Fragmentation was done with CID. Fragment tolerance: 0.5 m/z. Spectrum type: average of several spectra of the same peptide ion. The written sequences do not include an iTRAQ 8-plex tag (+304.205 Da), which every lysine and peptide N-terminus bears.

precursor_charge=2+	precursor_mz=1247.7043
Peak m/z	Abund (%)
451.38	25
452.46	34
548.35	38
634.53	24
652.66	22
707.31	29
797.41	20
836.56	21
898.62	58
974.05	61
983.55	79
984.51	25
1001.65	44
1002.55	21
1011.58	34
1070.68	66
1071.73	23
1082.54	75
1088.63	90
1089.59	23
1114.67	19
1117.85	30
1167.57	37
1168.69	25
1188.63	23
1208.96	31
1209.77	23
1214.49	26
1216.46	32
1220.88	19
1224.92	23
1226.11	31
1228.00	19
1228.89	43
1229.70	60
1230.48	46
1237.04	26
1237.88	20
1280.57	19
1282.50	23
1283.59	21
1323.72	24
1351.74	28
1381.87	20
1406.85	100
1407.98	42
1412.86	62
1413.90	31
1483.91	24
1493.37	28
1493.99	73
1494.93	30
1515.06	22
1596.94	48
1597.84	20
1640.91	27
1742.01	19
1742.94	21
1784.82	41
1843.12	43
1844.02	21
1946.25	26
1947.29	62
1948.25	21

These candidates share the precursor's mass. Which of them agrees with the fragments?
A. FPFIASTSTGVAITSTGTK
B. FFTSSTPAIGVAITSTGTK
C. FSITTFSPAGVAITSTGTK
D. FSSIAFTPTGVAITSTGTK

Answer C: FSITTFSPAGVAITSTGTK.

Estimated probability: 99%
Annotated peaks: 1406.85 -> y12, 1088.63 -> b7, 983.55 -> b6-H2O, 1082.54 -> y8, 1493.99 -> y13, 1070.68 -> b7-H2O, 1412.86 -> b11, 898.62 -> y6, 1596.94 -> b13, 1001.65 -> b6, 1843.12 -> y16, 1407.98 -> y12 13C, 1784.82 -> b15, 1167.57 -> b8-H2O, 1011.58 -> y7, 452.46 -> b1, 1413.90 -> b11 13C, 1494.93 -> y13 13C, 1640.91 -> y14, 451.38 -> y1, 984.51 -> b6-H2O 13C, 1168.69 -> b8-H2O 13C, 634.53 -> b3-H2O, 1483.91 -> b12, 1071.73 -> b7-H2O 13C, 1089.59 -> b7 13C, 652.66 -> b3, 1002.55 -> b6 13C, 1742.94 -> y15 13C, 1844.02 -> y16 13C, 836.56 -> b5-H2O, 1597.84 -> b13 13C, 797.41 -> y5, 1220.88 -> y10-H2O, 1742.01 -> y15